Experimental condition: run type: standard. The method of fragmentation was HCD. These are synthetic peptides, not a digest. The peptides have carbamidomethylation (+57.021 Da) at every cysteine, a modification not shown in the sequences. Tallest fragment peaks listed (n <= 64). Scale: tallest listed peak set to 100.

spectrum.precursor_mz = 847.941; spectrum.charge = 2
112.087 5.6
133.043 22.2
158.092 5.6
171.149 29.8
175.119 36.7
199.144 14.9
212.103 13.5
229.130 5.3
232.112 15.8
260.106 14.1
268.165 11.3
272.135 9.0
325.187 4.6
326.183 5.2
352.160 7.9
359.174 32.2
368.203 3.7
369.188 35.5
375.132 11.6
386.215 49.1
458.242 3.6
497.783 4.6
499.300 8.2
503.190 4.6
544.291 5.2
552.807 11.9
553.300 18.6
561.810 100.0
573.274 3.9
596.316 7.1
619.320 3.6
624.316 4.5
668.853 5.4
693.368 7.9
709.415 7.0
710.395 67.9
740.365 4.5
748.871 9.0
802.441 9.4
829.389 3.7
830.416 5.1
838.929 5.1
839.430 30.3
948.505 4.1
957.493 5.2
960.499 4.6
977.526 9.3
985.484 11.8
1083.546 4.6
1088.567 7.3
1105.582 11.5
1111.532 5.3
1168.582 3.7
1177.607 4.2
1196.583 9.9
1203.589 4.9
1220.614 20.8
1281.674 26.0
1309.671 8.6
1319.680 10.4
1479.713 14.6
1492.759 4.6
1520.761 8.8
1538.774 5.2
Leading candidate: VVCVDQQRPNIPNR, probability 99%
Mods: only the fixed ones | Calculated monoisotopic mass: 1693.8682 Da | Bonds covered: 10 of 13 | Order not fixed by the main ion series: P9-N10, P12-N13
Peak assignments:
112.087 5.6 [immonium R-NH3]
133.043 22.2 [immonium C(cam)]
158.092 5.6 [y1-NH3]
171.149 29.8 [a2]
175.119 36.7 [y1]
199.144 14.9 [b2]
212.103 13.5 [int(PN)]
229.130 5.3 [?]
232.112 15.8 [int(VC-CO)]
260.106 14.1 [int(VC)]
268.165 11.3 [?]
272.135 9.0 [y2-NH3]
325.187 4.6 [int(PNI)]
326.183 5.2 [?]
352.160 7.9 [?]
359.174 32.2 [b3]
368.203 3.7 [y3-H2O]
369.188 35.5 [y3-NH3]
375.132 11.6 [int(CVD)]
386.215 49.1 [y3]
458.242 3.6 [b4]
497.783 4.6 [y8²⁺]
499.300 8.2 [y4]
503.190 4.6 [int(CVDQ)]
544.291 5.2 [?]
552.807 11.9 [?]
553.300 18.6 [y9-NH3²⁺]
561.810 100.0 [y9²⁺]
573.274 3.9 [b5]
596.316 7.1 [y5-NH3]
619.320 3.6 [y10²⁺]
624.316 4.5 [?]
668.853 5.4 [y11²⁺]
693.368 7.9 [y6-NH3]
709.415 7.0 [?]
710.395 67.9 [y6]
740.365 4.5 [y12-NH3²⁺]
748.871 9.0 [y12²⁺]
802.441 9.4 [?]
829.389 3.7 [b7]
830.416 5.1 [?]
838.929 5.1 [prec-H2O²⁺]
839.430 30.3 [prec-NH3²⁺]
948.505 4.1 [?]
957.493 5.2 [a8]
960.499 4.6 [?]
977.526 9.3 [y8-NH3]
985.484 11.8 [b8]
1083.546 4.6 [?]
1088.567 7.3 [?]
1105.582 11.5 [y9-NH3]
1111.532 5.3 [?]
1168.582 3.7 [a10]
1177.607 4.2 [?]
1196.583 9.9 [b10]
1203.589 4.9 [?]
1220.614 20.8 [y10-NH3]
1281.674 26.0 [a11]
1309.671 8.6 [b11]
1319.680 10.4 [y11-NH3]
1479.713 14.6 [y12-NH3]
1492.759 4.6 [a13]
1520.761 8.8 [b13]
1538.774 5.2 [?]